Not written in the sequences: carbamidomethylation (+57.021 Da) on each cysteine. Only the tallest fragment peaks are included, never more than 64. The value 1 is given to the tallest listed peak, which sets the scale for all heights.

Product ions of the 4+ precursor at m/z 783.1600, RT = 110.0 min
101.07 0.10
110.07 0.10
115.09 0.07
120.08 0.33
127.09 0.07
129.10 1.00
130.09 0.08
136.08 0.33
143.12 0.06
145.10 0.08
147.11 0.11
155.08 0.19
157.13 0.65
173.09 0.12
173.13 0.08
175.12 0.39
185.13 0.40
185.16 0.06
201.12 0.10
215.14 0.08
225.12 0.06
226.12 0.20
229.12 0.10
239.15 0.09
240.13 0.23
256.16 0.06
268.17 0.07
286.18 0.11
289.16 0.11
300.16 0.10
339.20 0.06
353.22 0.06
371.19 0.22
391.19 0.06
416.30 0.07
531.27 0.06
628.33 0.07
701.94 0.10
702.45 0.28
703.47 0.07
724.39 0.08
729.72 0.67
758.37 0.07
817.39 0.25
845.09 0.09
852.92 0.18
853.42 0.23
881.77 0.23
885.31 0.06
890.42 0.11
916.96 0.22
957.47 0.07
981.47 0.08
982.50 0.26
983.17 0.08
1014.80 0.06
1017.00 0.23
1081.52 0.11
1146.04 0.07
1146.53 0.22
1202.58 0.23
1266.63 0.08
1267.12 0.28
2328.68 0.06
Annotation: a2 (157.13), b2 (185.13), y1 (175.12), y26 3+ (982.50), y14 2+ (817.39), y18 2+ (1017.00), y21 2+ (1202.58), y15 2+ iso1 (853.42), y16 2+ (916.96), y15 2+ (852.92), b3 (286.18), y2 (289.16), y19 2+ (1081.52), immonium Q (101.07), y22 2+ (1266.63), b3-H2O (268.17), y20 2+ (1146.04), b4-H2O (339.20)
Top candidate: LATALQKLEEAEKAADESERGMKVIENR
Match confidence: 90%
Next best: -
Calculated monoisotopic mass: 3128.6136 Da; Precursor error: -0.9 ppm; Neutral mass: 3128.611 Da; Order not shown by the fragments: L1-A2, A4-Q6, A11-E12, A15-E26

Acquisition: Derived from Homo sapiens. Recorded for this sample: material: primary fibroblasts; treatment: untreated control; extract: nuclear protein fraction; method: LC-MS/MS Q Exactive, data-dependent, label-free. Peptides were produced with trypsin as the protease. Fragmentation was carried out by HCD.